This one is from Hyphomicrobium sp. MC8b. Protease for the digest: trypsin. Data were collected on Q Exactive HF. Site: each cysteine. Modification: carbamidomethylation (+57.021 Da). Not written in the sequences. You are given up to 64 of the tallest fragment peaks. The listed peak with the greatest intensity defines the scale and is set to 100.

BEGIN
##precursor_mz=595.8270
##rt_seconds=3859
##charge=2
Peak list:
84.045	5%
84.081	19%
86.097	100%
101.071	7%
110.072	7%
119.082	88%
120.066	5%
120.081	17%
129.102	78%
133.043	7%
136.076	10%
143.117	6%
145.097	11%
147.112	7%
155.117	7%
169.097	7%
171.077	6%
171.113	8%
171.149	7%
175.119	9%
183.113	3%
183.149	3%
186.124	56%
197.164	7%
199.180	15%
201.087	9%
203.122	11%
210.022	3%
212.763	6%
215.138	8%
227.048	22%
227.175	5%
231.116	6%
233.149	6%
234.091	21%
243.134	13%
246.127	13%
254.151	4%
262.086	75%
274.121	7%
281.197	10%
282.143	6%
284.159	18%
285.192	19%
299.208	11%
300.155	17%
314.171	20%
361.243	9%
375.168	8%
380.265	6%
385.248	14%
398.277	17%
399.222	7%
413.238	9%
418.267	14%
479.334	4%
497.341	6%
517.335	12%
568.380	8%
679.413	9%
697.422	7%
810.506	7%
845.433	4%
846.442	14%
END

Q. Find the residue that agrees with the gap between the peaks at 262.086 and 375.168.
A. The residue mass of leucine or isoleucine (L/I) is 113.084, which matches the gap of 113.082.

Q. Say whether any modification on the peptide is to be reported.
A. None.

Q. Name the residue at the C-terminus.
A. Residue: threonine (T).

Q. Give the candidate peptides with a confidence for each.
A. TCIEAVVGKLT (confidence 99%)

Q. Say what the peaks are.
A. 86.10 -> L/I immonium, 262.09 -> b2+, 234.09 -> a2+, 314.17 -> IEA internal, 84.08 -> K-NH3 immonium, 285.19 -> VGK internal, 398.28 -> VGKL internal, 300.16 -> EAV internal, 418.27 -> y4+, 517.34 -> y5+, 299.21 -> GKL internal, 361.24 -> y3+, 413.24 -> IEAV internal, 375.17 -> b3+, 215.14 -> y2-H2O+, 399.22 -> EAVV internal, 133.04 -> C(cam) immonium, 233.15 -> y2+, 282.14 -> EAV-H2O internal, 84.05 -> E-H2O immonium, 120.07 -> y1+

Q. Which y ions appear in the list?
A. y1, y2, y3, y4 and y5.